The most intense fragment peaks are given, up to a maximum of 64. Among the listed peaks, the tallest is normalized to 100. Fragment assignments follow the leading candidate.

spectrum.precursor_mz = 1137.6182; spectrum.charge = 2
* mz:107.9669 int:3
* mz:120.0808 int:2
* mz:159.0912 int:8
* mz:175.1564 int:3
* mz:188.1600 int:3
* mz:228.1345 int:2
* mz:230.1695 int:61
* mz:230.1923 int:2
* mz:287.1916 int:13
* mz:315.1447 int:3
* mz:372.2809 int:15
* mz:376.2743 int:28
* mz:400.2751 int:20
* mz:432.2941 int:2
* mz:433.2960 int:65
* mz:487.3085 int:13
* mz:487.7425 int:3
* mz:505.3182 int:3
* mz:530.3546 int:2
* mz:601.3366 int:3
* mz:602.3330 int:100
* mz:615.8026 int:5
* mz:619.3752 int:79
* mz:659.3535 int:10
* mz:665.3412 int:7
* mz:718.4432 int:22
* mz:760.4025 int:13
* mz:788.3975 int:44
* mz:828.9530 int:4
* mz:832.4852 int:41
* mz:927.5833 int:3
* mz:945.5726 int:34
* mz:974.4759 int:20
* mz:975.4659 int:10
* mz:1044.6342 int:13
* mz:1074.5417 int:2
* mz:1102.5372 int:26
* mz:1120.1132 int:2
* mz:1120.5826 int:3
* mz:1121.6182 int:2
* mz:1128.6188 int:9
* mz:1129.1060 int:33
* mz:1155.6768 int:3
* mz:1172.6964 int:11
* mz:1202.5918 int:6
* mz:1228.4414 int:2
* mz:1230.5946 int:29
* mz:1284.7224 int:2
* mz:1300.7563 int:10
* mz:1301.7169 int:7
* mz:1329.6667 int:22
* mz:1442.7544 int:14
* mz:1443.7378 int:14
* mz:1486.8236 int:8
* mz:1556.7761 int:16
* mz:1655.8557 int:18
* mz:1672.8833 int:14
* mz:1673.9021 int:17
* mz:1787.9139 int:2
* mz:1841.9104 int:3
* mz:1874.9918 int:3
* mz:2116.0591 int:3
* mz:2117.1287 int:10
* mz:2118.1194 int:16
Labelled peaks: 159.0912 is imm. W, 228.1345 is int(QV), 230.1695 is cleaved tag, 287.1916 is b1, 315.1447 is int(WQ), 372.2809 is a2, 376.2743 is y1, 400.2751 is b2, 433.2960 is y2, 487.3085 is b3, 602.3330 is b4, 619.3752 is y3, 659.3535 is b5, 718.4432 is y4, 760.4025 is a6, 788.3975 is b6, 832.4852 is y5, 945.5726 is y6, 974.4759 is b7, 1044.6342 is y7, 1074.5417 is a8, 1102.5372 is b8, 1128.6188 is precursor-H2O++, 1129.1060 is precursor-NH3++, 1155.6768 is y8-NH3, 1172.6964 is y8, 1202.5918 is a9, 1230.5946 is b9, 1300.7563 is y9, 1329.6667 is b10, 1442.7544 is b11, 1486.8236 is y10, 1556.7761 is b12, 1655.8557 is b13, 1672.8833 is y12, 1787.9139 is y13
Candidate peptides: {"[+229.1629]-GLSDGEWQQVLNVWGK[+229.1629]": "99%"}
Mods: a TMT 6/10/11-plex tag on the N-terminus and a TMT 6/10/11-plex tag on K16 | Intensity explained: 86% | Bonds covered: 15 of 15 | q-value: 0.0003 | From protein: Myoglobin (MB, P68082) | Residues: 2-17 | Species: Equus caballus | Neutral mass: 2273.222 Da | Order not shown by the fragments: none

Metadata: The specimen is from Qipengyuania flava. The study asks how the cold-seep bacterium Erythrobacter flavus 21-3, which lacks the Sox complex, oxidises thiosulfate and makes zero-valent sulfur. TMT proteomics compared cells grown in 2216E medium with or without 40 mM thiosulfate, harvested at 18 h and 36 h, in three biological replicates. Candidate genes were then tested with knockout mutants. The protein sample was treated with trypsin for digestion. Peptides were fragmented with HCD and the spectra were recorded on Q Exactive Plus.